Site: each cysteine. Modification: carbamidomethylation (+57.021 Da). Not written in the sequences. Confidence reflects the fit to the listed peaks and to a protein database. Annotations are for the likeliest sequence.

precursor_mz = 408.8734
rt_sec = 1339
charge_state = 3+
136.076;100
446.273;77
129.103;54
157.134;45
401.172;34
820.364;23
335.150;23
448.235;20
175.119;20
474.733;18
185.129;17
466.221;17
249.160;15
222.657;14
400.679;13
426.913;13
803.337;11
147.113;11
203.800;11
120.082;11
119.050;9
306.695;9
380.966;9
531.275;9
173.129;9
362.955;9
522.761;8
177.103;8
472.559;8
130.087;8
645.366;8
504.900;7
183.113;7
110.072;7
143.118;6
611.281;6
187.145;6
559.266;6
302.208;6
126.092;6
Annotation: [(175.119, "y(1)"), (335.150, "y(2)"), (448.235, "y(3)"), (820.364, "y(6)"), (474.733, "y(7)²⁺"), (531.275, "y(8)²⁺"), (559.266, "y(4)-NH3"), (803.337, "y(6)-NH3"), (466.221, "y(7)-NH3²⁺"), (522.761, "y(8)-NH3²⁺"), (249.160, "a(2)"), (136.076, "immonium Y")]
Suggested sequence: YLKDEQLCR
Estimated confidence: 99%
Modifications: only the fixed ones | Calculated mass: 1223.5969 Da | Intensity explained: 39% | Bonds covered: 6 of 8 | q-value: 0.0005 | Precursor neutral mass: 1223.598 Da | Stretches of unproven order: D4-Q6

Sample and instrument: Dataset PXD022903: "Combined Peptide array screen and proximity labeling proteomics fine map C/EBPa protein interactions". Taxon: Homo sapiens. Recorded for this sample: strain: NB4; material: cells; extract: neutravidin pulldown of biotinylated proteins; method: BioID, label-free DDA, Q Exactive HF-X. The proteins underwent trypsin digestion. Dissociation method: HCD.